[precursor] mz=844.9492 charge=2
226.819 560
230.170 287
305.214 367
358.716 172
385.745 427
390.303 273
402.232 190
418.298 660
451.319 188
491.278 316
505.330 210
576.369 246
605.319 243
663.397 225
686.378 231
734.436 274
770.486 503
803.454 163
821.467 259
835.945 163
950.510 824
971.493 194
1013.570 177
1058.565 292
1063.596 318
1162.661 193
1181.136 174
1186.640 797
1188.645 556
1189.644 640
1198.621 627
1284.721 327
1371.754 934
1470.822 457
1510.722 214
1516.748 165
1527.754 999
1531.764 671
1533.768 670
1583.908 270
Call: (tmtpro)-ADNISSLTFFNR [very likely, 90%]
Mods: a TMTpro tag on the N-terminus | Elemental formula: C69[13C]7H118N18[15N]2O23 | Mass error: -0.9 ppm | Share of listed intensity explained: 12% | Bond coverage: 3 of 11 | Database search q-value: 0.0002
Peak assignments: 305.214 = tag ion, 491.278 = b2, 605.319 = b3, 835.945 = precursor-H2O++, 971.493 = y8, 1198.621 = y10
Probable co-eluting peptide: (tmtpro)-ISASASEIVSGTLQDYK(tmtpro)R, 3+, precursor 845.14. Ions: 505.330 = b2, 576.369 = b3, 663.397 = b4, 734.436 = b5, 770.486 = y3, 821.467 = b6, 950.510 = b7, 1013.570 = y5, 1063.596 = b8, 1162.661 = b9, 1284.721 = y8, 1371.754 = y9, 1470.822 = y10, 1583.908 = y11

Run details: Biological source: Bdellovibrio bacteriovorus HD100. Experimental condition: strain: HD100 and K-12 MG1655; material: cell pellet; genotype: wild type; medium: Ca/HEPES buffer. Digestion of the proteins employed trypsin. Instrument of acquisition: Orbitrap Fusion Lumos.